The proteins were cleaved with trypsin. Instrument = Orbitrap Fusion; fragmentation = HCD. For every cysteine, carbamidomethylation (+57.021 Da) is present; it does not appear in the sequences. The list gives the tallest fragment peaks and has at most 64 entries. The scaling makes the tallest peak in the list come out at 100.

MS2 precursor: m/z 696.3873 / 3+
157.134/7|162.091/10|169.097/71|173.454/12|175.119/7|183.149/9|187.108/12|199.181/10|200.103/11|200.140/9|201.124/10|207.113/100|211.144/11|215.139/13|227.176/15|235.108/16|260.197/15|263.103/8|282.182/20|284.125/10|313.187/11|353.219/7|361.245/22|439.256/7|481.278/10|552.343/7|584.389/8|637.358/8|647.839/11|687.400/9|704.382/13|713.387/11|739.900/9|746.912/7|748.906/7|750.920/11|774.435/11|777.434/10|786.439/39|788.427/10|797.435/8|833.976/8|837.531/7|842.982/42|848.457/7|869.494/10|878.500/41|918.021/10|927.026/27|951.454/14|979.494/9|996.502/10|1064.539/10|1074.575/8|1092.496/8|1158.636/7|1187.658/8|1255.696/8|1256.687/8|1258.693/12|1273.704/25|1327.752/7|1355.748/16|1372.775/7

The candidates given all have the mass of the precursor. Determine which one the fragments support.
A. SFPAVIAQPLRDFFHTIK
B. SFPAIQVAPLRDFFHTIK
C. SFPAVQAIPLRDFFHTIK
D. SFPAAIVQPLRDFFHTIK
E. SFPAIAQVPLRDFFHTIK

The peptide is SFPAIAQVPLRDFFHTIK (E). Ion types: b and y; matched: 8 for A, 9 for B, 8 for C, 9 for D and 11 for E.

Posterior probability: 0.99
Marked peaks: 169.097 [internal PA] | 183.149 [internal PL-CO] | 200.103 [internal AQ] | 207.113 [a2] | 211.144 [internal PL] | 215.139 [internal TI] | 235.108 [b2] | 260.197 [y2] | 263.103 [internal DF] | 282.182 [internal PAI] | 313.187 [internal IAQ] | 353.219 [internal PAIA] | 361.245 [y3] | 481.278 [y4-NH3] | 637.358 [y10(2+)] | 713.387 [b13-NH3(2+)] | 750.920 [y12(2+)] | 774.435 [y6-H2O] | 777.434 [y13-H2O(2+)] | 786.439 [y13(2+)] | 833.976 [y14-H2O(2+)] | 842.982 [y14(2+)] | 869.494 [y15-H2O(2+)] | 878.500 [y15(2+)] | 918.021 [y16-H2O(2+)] | 927.026 [y16(2+)] | 1158.636 [y9-H2O] | 1255.696 [y10-H2O] | 1256.687 [y10-NH3] | 1273.704 [y10] | 1355.748 [y11-NH3] | 1372.775 [y11]